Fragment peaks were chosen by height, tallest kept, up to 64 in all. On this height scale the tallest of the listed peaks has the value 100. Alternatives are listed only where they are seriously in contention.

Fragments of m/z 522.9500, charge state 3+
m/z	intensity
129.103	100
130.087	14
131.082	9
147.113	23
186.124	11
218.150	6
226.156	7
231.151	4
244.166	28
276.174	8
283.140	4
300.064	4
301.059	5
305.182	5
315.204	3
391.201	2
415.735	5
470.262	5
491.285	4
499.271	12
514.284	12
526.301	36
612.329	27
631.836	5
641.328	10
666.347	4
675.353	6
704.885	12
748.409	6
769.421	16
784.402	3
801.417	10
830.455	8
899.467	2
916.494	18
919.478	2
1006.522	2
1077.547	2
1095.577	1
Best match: ASGKGPHVRADSVSAK
Reliability: 0.90
Bonds covered: 7 of 15
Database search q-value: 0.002
Taxon: Mus musculus
Neutral mass: 1565.828 Da
Order taken from the database: G3-K4, G5-D11, S12-V13
Explained peaks:
129.103	100	y1-H2O
130.087	14	y1-NH3
131.082	9	a2
147.113	23	y1
186.124	11	none
218.150	6	y2
226.156	7	none
231.151	4	none
244.166	28	none
276.174	8	none
283.140	4	none
300.064	4	none
301.059	5	none
305.182	5	y3
315.204	3	none
391.201	2	none
415.735	5	none
470.262	5	y14^3+
491.285	4	y5
499.271	12	y15^3+
514.284	12	none
526.301	36	none
612.329	27	y12^2+
631.836	5	b13^2+
641.328	10	none
666.347	4	b14-H2O^2+
675.353	6	b14^2+
704.885	12	y14^2+
748.409	6	y15^2+
769.421	16	none
784.402	3	none
801.417	10	none
830.455	8	none
899.467	2	none
916.494	18	none
919.478	2	none
1006.522	2	none
1077.547	2	none
1095.577	1	none

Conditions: Organism: Mus musculus. Experimental condition: material: nuclear extract; extract: GFP-trap immunoprecipitate. Peptides were generated by digestion with trypsin. The spectra come from Q Exactive HF-X, and fragmentation was by HCD.